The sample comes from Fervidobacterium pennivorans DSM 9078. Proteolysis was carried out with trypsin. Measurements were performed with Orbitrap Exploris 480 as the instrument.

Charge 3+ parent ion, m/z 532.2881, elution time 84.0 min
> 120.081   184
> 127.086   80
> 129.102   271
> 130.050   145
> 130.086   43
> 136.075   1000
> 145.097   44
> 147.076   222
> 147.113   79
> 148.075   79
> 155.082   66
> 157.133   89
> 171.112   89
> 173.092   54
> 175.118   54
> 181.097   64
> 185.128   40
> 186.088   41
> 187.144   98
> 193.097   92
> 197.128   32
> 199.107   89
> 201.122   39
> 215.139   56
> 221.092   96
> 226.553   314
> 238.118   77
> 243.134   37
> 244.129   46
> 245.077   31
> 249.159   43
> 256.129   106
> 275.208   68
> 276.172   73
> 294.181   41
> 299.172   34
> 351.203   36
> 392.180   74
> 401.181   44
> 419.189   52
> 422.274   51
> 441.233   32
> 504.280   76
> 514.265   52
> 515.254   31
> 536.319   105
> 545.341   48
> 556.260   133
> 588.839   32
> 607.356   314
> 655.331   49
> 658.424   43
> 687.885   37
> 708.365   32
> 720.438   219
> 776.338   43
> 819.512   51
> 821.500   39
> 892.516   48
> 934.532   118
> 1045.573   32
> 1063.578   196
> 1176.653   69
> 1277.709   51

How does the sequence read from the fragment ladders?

Taking the precursor at m/z 532.2881 with its charge of 3+, we get a neutral mass of 1593.842 Da.

Take water plus a proton (19.018) as the start and read the y series from the C-terminus:
y1 147.113: +128.095 = K
y2 275.208: +128.095 = K
y3 422.274: +147.066 = F
y4 536.319: +114.045 = N
y5 607.356: +71.037 = A
y6 720.438: +113.082 = L/I
y7 819.512: +99.074 = V
y8 934.532: +115.020 = D
y9 1063.578: +129.046 = E
y10 1176.653: +113.075 = L/I
y11 1277.709: +101.056 = T
Gap from the last y ion to MH+: 317.14 = a stretch that the mass alone does not identify

b series, read from the N-terminus, beginning at a proton (1.007):
b2 221.092: +220.085 = a gap consistent with G + Y
b4 419.189: +198.097 = a gap consistent with P + T
b? 776.338: +357.149 = a stretch that the mass alone does not identify

Across the two ladders, b 221.092 to the complement of y 1277.709: 97.06 = P

That gives (220.085 Da)PTLEDVLANFKK; these steps do not settle the rest. L is written for L/I.

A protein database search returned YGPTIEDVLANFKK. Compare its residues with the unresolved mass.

220.085 Da is YG, whose residues add up to 220.085.
Its calculated mass is 1593.840 Da, and the precursor gives 1593.842.

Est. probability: 99%
Fragment ions: 120.08: F immonium; 127.09: internal GP-CO; 129.10: y_1-H2O; 130.09: y_1-NH3; 136.08: Y immonium; 147.11: y_1; 155.08: internal GP; 157.13: internal LA-CO; 171.11: internal PT-CO; 181.10: internal PT-H2O; 185.13: internal LA; 186.09: internal AN; 187.14: internal TI-CO; 193.10: a_2; 197.13: internal TI-H2O; 199.11: internal PT; 215.14: internal TI; 221.09: b_2; 238.12: internal GPT-H2O; 243.13: internal IE; 245.08: internal ED; 256.13: internal GPT; 275.21: y_2; 276.17: internal FK; 299.17: internal LAN; 401.18: b_4-H2O; 419.19: b_4; 422.27: y_3; 441.23: internal PTIE; 514.27: b_5-H2O; 536.32: y_4; 556.26: internal PTIED; 588.84: y_10(2+); 607.36: y_5; 655.33: internal PTIEDV; 687.89: y_12(2+); 720.44: y_6; 776.34: b_7; 819.51: y_7; 934.53: y_8; 1045.57: y_9-H2O; 1063.58: y_9; 1176.65: y_10; 1277.71: y_11